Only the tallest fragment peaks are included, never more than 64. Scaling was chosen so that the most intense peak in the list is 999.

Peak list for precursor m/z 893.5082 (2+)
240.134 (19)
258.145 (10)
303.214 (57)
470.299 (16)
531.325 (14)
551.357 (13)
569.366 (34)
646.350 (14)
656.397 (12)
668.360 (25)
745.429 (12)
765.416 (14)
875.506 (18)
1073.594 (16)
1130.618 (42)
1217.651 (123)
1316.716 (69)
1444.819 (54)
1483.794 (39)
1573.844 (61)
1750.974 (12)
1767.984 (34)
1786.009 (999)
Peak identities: y2 +KR 303.21, y4 +ID 531.33, y5 +D 646.35, y6 +V 745.43, y9 +SQI 1073.59, y10 +G 1130.62, y11 +S 1217.65, y12 +V 1316.72, y13 +K 1444.82, y14 +E 1573.84, b4 470.30, b5 +V 569.37, b6 +S 656.40, b14 1483.79, b5-H2O 551.36, parent 1786.01
Best match: IVEKVSGSQIVDIDKR
Confidence: high
Mods: none
Chemical formula: C77H136N22O26
Cleavages seen: 10 of 15
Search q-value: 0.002
Protein: Gamma-aminobutyric acid receptor-associated protein-like 2 (GABARAPL2, P60520)
Position in protein: 32-47
Species: Homo sapiens
Observed mass: 1785.002 Da

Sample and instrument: Source organism: Homo sapiens. Sample conditions: strain: C1R.B*07:02; material: B-lymphoblastoid cells; genotype: transfected with HLA-B*07:02; treatment: uninfected; extract: HLA class I peptides immunopurified with W6/32 antibody; fraction: pool 4. Digestion protocol: none (no protease). Spectra were acquired on Q Exactive.